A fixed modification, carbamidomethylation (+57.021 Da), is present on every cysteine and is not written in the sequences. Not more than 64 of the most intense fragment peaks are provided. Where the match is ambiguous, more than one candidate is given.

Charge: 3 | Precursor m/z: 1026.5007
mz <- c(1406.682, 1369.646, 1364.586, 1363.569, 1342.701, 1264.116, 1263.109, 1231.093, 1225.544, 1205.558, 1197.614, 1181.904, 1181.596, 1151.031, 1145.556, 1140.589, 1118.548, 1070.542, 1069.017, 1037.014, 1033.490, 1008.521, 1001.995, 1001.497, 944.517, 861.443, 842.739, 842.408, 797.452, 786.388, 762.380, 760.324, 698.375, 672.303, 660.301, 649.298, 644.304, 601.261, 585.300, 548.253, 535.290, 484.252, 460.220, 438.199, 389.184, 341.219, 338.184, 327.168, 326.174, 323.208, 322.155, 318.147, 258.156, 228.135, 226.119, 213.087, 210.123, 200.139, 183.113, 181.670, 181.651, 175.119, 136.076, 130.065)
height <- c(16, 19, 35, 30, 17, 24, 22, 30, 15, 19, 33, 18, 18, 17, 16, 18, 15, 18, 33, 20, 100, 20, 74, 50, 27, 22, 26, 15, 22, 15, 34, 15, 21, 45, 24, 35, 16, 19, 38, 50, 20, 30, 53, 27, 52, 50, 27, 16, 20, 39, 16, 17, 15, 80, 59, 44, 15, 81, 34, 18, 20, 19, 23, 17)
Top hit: QVLPDPQYAPGYLNDFGGHFVITPEM[+15.9949]R
Estimated probability: 99%
Alternatives: -
Mods: oxidation on M26; Elemental formula: C141H205N35O41S; Error: +1.6 ppm; Bond coverage: 13 of 26; Protein match: [Acyl-carrier-protein] phosphodiesterase PptH (pptH, I6YEE1); Location: 282-308; Neutral mass: 3076.480 Da
Assigned peaks: 136.08 [immonium Y], 175.12 [y1], 200.14 [a2], 210.12 [b2-H2O], 226.12 [APG internal], 228.14 [b2], 258.16 [y2-CH4SO], 318.15 [PGY internal], 322.16 [y2], 323.21 [b3-H2O], 326.17 [LPD internal], 341.22 [b3], 389.18 [PQY internal], 438.20 [PDPQ internal], 460.22 [PQYA internal], 484.25 [y4-CH4SO], 535.29 [b5-H2O], 548.25 [y4], 585.30 [y5-CH4SO], 601.26 [PDPQY internal], 649.30 [y5], 660.30 [PGYLND internal], 672.30 [PDPQYA internal], 762.38 [y6], 797.45 [y7-CH4SO], 861.44 [y7], 944.52 [y8-CH4SO], 1001.50 [y18-CH4SO^2+], 1002.00 [y18-CH4SO^2+ M+1], 1008.52 [y8], 1033.49 [y18^2+], 1037.01 [y19-CH4SO^2+], 1069.02 [y19^2+], 1205.56 [y21-H2O^2+], 1263.11 [y22^2+], 1342.70 [y12-CH4SO], 1369.65 [b25-H2O^2+], 1406.68 [y12]

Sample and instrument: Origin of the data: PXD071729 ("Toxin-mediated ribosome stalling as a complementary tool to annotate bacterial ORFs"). Sample: Mycobacterium tuberculosis H37Rv. Digestion: trypsin. Spectra from Orbitrap Eclipse.